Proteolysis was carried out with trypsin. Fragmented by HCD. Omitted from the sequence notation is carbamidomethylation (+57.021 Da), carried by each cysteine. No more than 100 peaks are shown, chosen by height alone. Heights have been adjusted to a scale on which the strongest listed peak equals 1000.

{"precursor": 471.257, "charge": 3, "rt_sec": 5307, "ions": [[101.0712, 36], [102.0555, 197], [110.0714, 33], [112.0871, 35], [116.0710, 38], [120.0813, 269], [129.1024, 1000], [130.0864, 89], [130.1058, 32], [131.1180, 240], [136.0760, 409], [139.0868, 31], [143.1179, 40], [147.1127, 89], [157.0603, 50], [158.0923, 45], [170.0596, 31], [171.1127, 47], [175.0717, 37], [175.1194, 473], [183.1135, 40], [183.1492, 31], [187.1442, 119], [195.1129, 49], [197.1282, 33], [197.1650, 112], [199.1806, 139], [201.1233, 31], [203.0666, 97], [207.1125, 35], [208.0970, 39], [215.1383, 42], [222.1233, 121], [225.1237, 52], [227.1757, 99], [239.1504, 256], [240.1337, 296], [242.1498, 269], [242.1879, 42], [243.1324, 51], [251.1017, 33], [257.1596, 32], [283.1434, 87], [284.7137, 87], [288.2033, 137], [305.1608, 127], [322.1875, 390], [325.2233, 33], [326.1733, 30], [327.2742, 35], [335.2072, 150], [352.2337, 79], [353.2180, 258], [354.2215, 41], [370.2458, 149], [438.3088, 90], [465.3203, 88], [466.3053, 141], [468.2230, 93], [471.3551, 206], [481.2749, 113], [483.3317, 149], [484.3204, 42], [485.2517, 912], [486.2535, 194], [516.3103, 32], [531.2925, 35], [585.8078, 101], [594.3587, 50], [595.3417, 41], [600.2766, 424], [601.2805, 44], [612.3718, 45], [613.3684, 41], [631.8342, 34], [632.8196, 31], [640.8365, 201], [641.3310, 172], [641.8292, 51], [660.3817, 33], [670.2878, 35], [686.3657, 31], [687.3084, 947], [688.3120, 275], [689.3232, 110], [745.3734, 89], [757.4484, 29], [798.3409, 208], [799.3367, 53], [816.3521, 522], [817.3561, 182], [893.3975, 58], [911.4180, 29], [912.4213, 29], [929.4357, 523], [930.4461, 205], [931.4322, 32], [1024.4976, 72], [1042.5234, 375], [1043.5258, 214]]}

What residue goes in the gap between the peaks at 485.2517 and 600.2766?
A gap of 115.0249 fits aspartate (D), residue mass 115.0269.

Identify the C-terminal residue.
R, arginine.

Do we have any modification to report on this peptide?
Negative.

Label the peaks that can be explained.
175.1194,y1 +R
322.1875,y2 +F
485.2517,y3 +Y
243.1324,y3++
600.2766,y4 +D
687.3084,y5 +S
816.3521,y6 +E
929.4357,y7 +L
1042.5234,y8 +L
585.8078,y9++ +K
242.1498,b2 +LQ
370.2458,b3 +K
483.3317,b4 +L
158.0923,y1-NH3
305.1608,y2-NH3
468.2230,y3-NH3
670.2878,y5-NH3
798.3409,y6-H2O
911.4180,y7-H2O
912.4213,y7-NH3
1024.4976,y8-H2O
640.8365,y10-H2O++
225.1237,b2-NH3
352.2337,b3-H2O
353.2180,b3-NH3
465.3203,b4-H2O
466.3053,b4-NH3
175.0717,int SD-CO
199.1806,int LL-CO
203.0666,int SD
227.1757,int LL
242.1879,int KL
257.1596,int QK
101.0712,Imm-Q
102.0555,Imm-E
112.0871,Imm-R-NH3
120.0813,Imm-F
136.0760,Imm-Y
354.2215,b3-NH3 iso1
486.2535,y3 iso1
601.2805,y4 iso1
688.3120,y5 iso1
817.3561,y6 iso1
930.4461,y7 iso1
1043.5258,y8 iso1

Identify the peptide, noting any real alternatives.
LQKLLESDYFR (confidence 0.99)